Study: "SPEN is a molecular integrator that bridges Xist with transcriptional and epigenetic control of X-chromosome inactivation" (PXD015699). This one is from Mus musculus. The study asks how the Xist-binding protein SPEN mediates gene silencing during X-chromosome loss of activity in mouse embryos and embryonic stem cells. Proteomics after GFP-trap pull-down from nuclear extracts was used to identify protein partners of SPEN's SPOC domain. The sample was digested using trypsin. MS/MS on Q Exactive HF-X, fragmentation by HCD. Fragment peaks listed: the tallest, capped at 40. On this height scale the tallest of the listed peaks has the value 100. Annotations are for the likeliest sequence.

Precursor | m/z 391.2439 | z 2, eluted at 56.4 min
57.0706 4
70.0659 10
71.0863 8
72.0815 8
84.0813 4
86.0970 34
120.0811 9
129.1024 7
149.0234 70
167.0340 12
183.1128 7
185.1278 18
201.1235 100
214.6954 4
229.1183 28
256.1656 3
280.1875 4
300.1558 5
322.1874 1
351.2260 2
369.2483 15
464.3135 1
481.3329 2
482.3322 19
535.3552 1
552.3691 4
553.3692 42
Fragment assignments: 185.1278 is y1, 369.2483 is y3, 482.3322 is y4, 553.3692 is y5, 229.1183 is b2, 300.1558 is b3, 201.1235 is a2, 256.1656 is ALA internal, 86.0970 is imm L/I
Top hit: DLALAIR[+10.0083], 50%; DLALALR[+10.0083], 50%
Mass alone cannot separate the I and L versions.